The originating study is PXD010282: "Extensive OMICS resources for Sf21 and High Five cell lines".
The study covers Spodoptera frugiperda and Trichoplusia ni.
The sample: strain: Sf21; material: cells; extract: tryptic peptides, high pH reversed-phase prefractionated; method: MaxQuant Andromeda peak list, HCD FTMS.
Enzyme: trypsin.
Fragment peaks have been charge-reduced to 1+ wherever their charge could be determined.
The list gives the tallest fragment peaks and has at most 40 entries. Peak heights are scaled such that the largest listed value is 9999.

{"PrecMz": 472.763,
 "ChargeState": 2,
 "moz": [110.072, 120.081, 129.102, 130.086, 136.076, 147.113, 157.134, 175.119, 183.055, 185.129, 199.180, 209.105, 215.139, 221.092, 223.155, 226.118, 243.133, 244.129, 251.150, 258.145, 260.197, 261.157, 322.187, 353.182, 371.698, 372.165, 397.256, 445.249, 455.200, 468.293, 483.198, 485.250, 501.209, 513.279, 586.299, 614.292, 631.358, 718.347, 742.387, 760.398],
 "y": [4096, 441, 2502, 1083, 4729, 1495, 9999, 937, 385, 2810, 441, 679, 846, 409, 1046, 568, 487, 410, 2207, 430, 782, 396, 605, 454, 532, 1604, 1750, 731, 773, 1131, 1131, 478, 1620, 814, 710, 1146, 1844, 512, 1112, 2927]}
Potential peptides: {"ALEYAHLK": "confident, 99%"}
Modifications: none | Bond coverage: 6 of 7
Interpreted peaks:
y1: 147.113
y2: 260.197
y3: 397.256
y4: 468.293
y5: 631.358
y6: 760.398
b2: 185.129
y1-H2O: 129.102
y1-NH3: 130.086
y6-H2O: 742.387
y6-H2O++: 371.698
a2: 157.134
int. AH: 209.105
int. LE-CO: 215.139
int. HL-CO: 223.155
int. LE: 243.133
int. HL: 251.150
int. AHL: 322.187
int. YAH: 372.165
int. YAHL: 485.250
int. EYAH: 501.209
H immonium: 110.072
Y immonium: 136.076